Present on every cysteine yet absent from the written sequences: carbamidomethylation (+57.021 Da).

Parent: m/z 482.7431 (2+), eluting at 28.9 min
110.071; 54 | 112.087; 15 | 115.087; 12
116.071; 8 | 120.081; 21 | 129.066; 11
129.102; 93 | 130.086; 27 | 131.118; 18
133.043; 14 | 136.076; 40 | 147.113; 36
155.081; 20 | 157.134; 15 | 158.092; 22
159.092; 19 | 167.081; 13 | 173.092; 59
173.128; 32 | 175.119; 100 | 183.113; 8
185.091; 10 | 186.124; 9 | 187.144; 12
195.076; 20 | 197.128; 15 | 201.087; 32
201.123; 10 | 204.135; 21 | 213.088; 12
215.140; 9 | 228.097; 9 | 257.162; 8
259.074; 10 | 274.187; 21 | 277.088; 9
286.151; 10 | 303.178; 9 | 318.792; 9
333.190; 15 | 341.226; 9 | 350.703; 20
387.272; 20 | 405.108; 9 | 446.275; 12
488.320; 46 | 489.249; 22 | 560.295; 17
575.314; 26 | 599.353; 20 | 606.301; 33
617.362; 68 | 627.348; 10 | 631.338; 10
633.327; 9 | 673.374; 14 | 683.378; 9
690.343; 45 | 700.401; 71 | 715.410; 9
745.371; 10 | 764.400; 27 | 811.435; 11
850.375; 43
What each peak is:
175.12 → y1
700.40 → y6-CH4SO
617.36 → y5
173.09 → a2
488.32 → y4
201.09 → b2
764.40 → y6
158.09 → y1-NH3
274.19 → y2
599.35 → y5-H2O
387.27 → y3
112.09 → immonium R-NH3
257.16 → y2-NH3
Best candidate: AEM(+15.99)ETLVR
Est. probability: 0.99
Other contenders: nothing close
PTMs: oxidation on M3 | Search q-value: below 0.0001 | Protein match: Dihydropyrimidinase-related protein 5 (DPYSL5, A0A5F9DL31) | Neutral mass: 963.472 Da

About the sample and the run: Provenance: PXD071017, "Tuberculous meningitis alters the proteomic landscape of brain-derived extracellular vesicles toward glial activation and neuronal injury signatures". The sample was obtained from Oryctolagus cuniculus. Sample conditions: material: brain-derived extracellular vesicles. Digest: trypsin. MS instrument: Orbitrap Exploris 240.